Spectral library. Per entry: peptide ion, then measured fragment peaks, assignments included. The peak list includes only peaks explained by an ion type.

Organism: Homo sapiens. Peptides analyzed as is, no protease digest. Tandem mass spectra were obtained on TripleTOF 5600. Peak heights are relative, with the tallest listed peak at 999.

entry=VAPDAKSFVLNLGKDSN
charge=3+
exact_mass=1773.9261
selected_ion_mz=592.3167
[120.080,62](immonium F) [133.057,35](y1) [143.119,180](a2) [171.111,139](b2) [284.126,140](APD internal) [301.153,69](GKD internal) [412.218,65](PDAK internal) [463.211,60](y4) [502.238,36](y5-H2O) [503.213,52](y5-NH3)
[520.241,435](y5) [535.606,134](y15+++) [615.304,48](y6-H2O) [633.319,202](y6) [646.318,57](PDAKSF internal) [730.345,82](y7-NH3) [745.383,138](y14-H2O++) [747.361,207](y7) [754.394,43](y14++) [816.420,33](b8)
[842.427,27](y8-H2O) [860.447,106](y8) [915.485,54](b9) [1193.616,28](y11) [1392.760,55](y13) [1586.794,33](y15-H2O) [1587.820,168](y15-NH3) [1604.829,999](y15) [1675.837,49](y16)
P(correct): 0.99

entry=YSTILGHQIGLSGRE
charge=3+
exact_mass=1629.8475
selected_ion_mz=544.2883
[110.073,404](immonium H) [136.077,999](immonium Y) [223.105,245](a2) [251.099,174](b2) [287.139,147](y2-NH3) [308.176,104](LGH internal) [323.142,129](GHQ internal) [334.134,149](b3-H2O) [421.258,72](ILGH internal) [436.223,119](LGHQ internal)
[448.212,144](y4) [618.322,393](y6) [714.383,99](y7-NH3) [731.408,120](y7) [842.432,99](y8-NH3) [859.463,359](y8) [996.535,129](y9) [1053.540,134](y10) [1166.619,257](y11) [1279.704,275](y12)
[1380.758,421](y13) [1467.785,217](y14)
P(correct): 0.99